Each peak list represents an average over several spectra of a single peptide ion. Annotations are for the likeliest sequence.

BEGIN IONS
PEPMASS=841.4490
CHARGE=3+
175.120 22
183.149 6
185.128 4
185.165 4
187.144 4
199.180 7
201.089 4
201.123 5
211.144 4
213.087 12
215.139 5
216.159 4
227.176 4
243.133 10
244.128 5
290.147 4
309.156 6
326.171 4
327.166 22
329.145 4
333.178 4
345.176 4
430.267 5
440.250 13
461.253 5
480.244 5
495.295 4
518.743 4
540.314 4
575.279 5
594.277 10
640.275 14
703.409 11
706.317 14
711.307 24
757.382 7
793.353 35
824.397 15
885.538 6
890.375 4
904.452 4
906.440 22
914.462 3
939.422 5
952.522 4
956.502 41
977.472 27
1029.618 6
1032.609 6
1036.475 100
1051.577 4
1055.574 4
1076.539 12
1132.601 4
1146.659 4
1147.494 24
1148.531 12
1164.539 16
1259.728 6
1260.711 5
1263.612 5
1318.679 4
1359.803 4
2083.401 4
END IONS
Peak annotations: y3+ +GEK (333.178); y4+ +F (480.244); y5+ +C(+57.02) (640.275); y6+ +A (711.307); y7+ +I (824.397); y8+ +D (939.422); y9+ +P (1036.475); y9++ (518.743); y10+ +Q (1164.539); y11+ +V (1263.612); b3+ +GVS (244.128); b4+ +T (345.176); b9+ (885.538); b10+ +F (1032.609); b11+ +N (1146.659); b12+ +L (1259.728); y10-NH3+ (1147.494); b4-H2O+ (327.166); b5-H2O+ (440.250); internal-IA (185.128); internal-TI-CO (187.144); internal-PD (213.087); internal-TI (215.139); internal-PDI (326.171); b12+ M+1 (1260.711)
Top hit: GVSTIVSKLFNLVQPDIAC(+57.02)FGEK [near certain, 99%]
Modifications: carbamidomethylation on C19; Calculated mass: 2521.3250 Da; Bond coverage: 14 of 22; Protein: Pantothenate synthetase (panC, P31663)

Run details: Sample origin: Escherichia coli. Precursors were fragmented using HCD.